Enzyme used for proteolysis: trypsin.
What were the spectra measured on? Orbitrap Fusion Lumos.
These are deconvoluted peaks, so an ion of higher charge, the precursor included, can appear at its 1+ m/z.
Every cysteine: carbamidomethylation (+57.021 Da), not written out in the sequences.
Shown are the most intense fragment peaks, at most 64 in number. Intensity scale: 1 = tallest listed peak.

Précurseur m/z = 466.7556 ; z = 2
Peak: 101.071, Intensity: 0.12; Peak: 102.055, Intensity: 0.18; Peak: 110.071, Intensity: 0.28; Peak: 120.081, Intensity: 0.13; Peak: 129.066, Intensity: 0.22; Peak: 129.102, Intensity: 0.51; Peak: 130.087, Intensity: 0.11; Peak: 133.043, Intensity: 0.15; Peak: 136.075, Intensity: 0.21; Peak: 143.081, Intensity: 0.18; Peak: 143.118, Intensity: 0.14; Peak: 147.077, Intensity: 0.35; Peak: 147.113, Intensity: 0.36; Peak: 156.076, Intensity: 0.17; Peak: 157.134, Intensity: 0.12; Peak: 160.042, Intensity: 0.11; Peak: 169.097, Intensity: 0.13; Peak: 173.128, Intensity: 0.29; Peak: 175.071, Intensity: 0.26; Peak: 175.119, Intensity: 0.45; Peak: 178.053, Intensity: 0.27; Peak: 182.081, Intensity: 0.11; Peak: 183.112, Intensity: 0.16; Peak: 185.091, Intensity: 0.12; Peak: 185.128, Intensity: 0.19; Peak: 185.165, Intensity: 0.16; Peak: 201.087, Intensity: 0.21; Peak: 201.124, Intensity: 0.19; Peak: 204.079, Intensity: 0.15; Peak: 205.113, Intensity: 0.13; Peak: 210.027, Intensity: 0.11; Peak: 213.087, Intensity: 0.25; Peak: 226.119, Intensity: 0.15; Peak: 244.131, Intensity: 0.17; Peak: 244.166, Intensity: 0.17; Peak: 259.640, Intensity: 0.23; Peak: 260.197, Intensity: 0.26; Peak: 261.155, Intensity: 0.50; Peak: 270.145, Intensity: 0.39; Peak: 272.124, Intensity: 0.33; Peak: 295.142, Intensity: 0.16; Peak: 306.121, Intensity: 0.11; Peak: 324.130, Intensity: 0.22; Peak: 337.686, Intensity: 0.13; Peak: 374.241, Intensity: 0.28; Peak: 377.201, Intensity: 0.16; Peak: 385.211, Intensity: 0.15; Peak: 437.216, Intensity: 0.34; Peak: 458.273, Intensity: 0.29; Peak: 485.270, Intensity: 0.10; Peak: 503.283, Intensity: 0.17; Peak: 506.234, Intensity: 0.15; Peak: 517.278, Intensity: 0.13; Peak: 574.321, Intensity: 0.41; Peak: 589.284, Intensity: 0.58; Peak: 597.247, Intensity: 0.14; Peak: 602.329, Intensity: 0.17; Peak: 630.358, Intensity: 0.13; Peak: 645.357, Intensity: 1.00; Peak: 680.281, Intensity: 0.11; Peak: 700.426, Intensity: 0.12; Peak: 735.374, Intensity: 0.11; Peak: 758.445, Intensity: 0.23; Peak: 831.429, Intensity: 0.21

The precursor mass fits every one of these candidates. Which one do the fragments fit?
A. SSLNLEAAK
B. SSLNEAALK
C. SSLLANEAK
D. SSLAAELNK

Best fit: D
A count of matched b and y ions gives 4 for A, 5 for B, 4 for C and 8 for D.

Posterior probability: 99%
Peak annotations:
immonium E	102.055
y(1)-18	129.102
y(1)-17	130.087
a(2)	147.077
y(1)	147.113
b(2)	175.071
y(2)-17	244.131
y(2)	261.155
b(3)-18	270.145
int(AAE)	272.124
y(3)	374.241
int(LAAE)	385.211
y(4)-18	485.270
y(4)	503.283
y(5)	574.321
y(6)	645.357
y(7)	758.445